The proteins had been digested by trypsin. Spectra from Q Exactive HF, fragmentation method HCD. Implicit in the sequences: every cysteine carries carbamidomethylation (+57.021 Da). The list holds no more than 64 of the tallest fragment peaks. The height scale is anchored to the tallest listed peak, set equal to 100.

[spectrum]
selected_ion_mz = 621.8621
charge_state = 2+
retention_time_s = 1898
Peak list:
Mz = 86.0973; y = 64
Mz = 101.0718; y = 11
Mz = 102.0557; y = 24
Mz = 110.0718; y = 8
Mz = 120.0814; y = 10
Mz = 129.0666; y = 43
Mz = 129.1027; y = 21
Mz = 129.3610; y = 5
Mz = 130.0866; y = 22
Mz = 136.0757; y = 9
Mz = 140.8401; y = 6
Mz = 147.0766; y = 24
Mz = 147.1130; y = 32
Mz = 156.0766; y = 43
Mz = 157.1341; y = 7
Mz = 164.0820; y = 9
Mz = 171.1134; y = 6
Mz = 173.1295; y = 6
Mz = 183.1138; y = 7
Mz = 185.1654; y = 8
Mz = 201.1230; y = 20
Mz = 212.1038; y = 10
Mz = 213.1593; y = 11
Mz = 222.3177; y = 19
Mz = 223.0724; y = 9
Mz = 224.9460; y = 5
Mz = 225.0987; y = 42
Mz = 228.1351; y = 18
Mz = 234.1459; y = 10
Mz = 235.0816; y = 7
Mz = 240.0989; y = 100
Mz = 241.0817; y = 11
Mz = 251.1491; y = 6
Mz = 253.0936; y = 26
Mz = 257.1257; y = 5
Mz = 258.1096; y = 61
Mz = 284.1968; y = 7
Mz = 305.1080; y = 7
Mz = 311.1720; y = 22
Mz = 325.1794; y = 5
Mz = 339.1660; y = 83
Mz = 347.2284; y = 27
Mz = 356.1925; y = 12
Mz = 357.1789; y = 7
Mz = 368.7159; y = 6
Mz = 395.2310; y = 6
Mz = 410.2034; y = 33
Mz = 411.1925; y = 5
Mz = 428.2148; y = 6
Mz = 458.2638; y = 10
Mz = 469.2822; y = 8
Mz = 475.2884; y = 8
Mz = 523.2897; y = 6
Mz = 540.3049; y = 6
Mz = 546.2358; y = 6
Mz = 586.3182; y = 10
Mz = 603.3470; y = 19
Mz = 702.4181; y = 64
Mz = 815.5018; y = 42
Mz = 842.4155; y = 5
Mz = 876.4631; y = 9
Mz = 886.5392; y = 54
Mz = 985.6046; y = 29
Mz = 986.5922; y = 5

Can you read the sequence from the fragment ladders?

A precursor at m/z 621.8621 with charge 2+ means a neutral mass of 1241.710 Da.

y series, read from the C-terminus, beginning at water plus a proton (19.018):
y1 147.1130: +128.0952 = K
y2 234.1459: +87.0329 = S
y3 347.2284: +113.0825 = L/I
y4 475.2884: +128.0600 = Q
y5 603.3470: +128.0586 = Q
y6 702.4181: +99.0711 = V
y7 815.5018: +113.0837 = L/I
y8 886.5392: +71.0374 = A
y9 985.6046: +99.0654 = V
Difference between MH+ and the last y ion: 257.11 = a gap (could be A + W, or E + Q, in either order)

b series | from N-terminus | start H+ (1.007):
b2 258.1096: +257.1023 = a gap (could be A + W, or C(+57.02) + P, or E + Q, in either order)
b3 357.1789: +99.0693 = V
b4 428.2148: +71.0359 = A

Reading, N- to C-terminus: (257.1023 Da)VALVQQLSK (unresolved stretches are given as masses). Mass does not tell L from I, so L stands for either.

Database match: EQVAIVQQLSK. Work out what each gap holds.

The gap of 257.1023 is EQ, calculated 257.101.
Peptide mass: 1241.698 Da (calculated).

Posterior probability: 0.99
Interpreted peaks:
mz,ion
147.1130,y1
234.1459,y2
347.2284,y3
475.2884,y4
603.3470,y5
702.4181,y6
815.5018,y7
886.5392,y8
985.6046,y9
258.1096,b2
357.1789,b3
428.2148,b4
129.1027,y1-H2O
130.0866,y1-NH3
458.2638,y4-NH3
586.3182,y5-NH3
240.0989,b2-H2O
241.0817,b2-NH3
339.1660,b3-H2O
410.2034,b4-H2O
411.1925,b4-NH3
523.2897,b5-H2O
102.0557,a1
171.1134,int. VA
173.1295,int. LS-CO
183.1138,int. LS-H2O
185.1654,int. IV-CO
201.1230,int. LS
213.1593,int. IV
228.1351,int. QV
257.1257,int. QQ
284.1968,int. VAI
356.1925,int. VQQ
86.0973,L/I immonium
101.0718,Q immonium